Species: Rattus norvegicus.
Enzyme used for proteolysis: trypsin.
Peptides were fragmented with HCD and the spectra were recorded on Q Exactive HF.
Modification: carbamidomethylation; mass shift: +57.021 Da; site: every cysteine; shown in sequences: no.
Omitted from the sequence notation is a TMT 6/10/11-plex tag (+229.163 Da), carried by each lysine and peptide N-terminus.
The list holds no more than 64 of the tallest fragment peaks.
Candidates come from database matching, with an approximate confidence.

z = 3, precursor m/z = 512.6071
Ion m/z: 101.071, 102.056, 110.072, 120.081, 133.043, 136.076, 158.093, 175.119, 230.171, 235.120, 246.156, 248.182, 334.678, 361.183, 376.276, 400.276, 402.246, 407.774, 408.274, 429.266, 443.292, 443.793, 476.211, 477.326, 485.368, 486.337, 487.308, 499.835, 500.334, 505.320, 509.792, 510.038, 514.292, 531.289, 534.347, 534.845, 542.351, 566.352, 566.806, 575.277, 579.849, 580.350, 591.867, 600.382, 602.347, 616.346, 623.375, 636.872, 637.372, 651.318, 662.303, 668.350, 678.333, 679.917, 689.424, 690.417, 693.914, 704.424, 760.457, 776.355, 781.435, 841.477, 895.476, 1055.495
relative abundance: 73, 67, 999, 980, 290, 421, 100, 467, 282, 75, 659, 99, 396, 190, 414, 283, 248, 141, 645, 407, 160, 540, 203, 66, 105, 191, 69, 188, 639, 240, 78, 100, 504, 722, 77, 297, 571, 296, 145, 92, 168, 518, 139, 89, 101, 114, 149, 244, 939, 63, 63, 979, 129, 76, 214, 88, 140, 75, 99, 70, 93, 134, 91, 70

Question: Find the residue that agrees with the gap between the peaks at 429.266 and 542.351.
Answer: Gap 113.085: leucine or isoleucine (L/I), residue mass 113.084.

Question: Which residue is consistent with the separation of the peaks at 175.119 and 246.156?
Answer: Taking the difference yields 71.037, in agreement with alanine (A), residue mass 71.037.

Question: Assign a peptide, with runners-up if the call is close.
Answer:
  AQIFANSVDN[Deamidated]AR 99%

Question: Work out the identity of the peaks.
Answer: {"175.119": "y1+", "246.156": "y2+", "361.183": "y3+", "476.211": "y4+", "575.277": "y5+", "776.355": "y7+", "429.266": "b2+", "542.351": "b3+", "689.424": "b4+", "760.457": "b5+", "158.093": "y1-NH3+", "101.071": "immonium Q", "120.081": "immonium F", "230.171": "whole tag"}

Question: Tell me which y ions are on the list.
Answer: y1, y2, y3, y4, y5 and y7.

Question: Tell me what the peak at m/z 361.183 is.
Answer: It is y3+ at m/z 361.183: the last 3 residues (NAR), charge 1+.

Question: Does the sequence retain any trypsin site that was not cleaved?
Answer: None.

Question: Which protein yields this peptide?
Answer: Keratin, type I cytoskeletal 18 (Krt18, Q5BJY9), residues 131 to 142.